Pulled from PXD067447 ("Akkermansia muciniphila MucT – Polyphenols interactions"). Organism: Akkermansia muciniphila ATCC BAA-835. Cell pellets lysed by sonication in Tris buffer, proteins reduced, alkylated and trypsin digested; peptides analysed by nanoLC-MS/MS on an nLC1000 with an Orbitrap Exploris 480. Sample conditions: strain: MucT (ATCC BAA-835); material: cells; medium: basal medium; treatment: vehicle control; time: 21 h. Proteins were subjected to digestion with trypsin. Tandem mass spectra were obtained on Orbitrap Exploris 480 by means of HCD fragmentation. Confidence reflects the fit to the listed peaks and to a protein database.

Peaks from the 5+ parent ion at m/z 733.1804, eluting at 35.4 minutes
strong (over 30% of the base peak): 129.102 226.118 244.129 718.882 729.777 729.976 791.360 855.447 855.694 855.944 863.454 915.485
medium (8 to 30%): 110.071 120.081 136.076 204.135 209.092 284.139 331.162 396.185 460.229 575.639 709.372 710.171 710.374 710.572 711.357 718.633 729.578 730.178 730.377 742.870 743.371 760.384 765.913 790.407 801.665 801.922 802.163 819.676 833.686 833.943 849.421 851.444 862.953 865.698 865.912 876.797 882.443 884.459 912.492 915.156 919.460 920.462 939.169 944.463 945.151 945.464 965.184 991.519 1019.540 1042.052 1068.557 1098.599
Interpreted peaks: y2 204.135, y7 791.360, y7++ 396.185, y8 919.460, y8++ 460.229, y12++ 709.372, y13++ 765.913, y15++ 862.953, y15+++ 575.639, y16++ 912.492, y18++ 991.519, y19++ 1042.052, y20++ 1098.599, y26+++ 965.184, y27+++ 1019.540, y28+++ 1068.557, y32^5 710.171, b2 244.129, b3 331.162, b14++ 790.407, b20+++ 711.357, b25+++ 915.156, y1-H2O 129.102, b2-H2O 226.118, precursor-H2O^5 729.578, precursor-NH3^5 729.777, H immonium 110.071, F immonium 120.081, Y immonium 136.076, y32^5 isotope 710.374, y32^5 2nd isotope 710.572, precursor-NH3^5 isotope 729.976, precursor-NH3^5 2nd isotope 730.178, precursor-NH3^5 3rd isotope 730.377, y15++ isotope 863.454, b25+++ isotope 915.485
What it could be:
#1 DKSGAFYQNDRAIITSAVGHLLEQKKPMTEEGK (confidence 90%)
PTMs: none
Chemical formula: C159H257N45O52S
Calculated monoisotopic mass: 3660.8570 Da
Bond coverage: 16 of 32
Precursor neutral mass: 3660.866 Da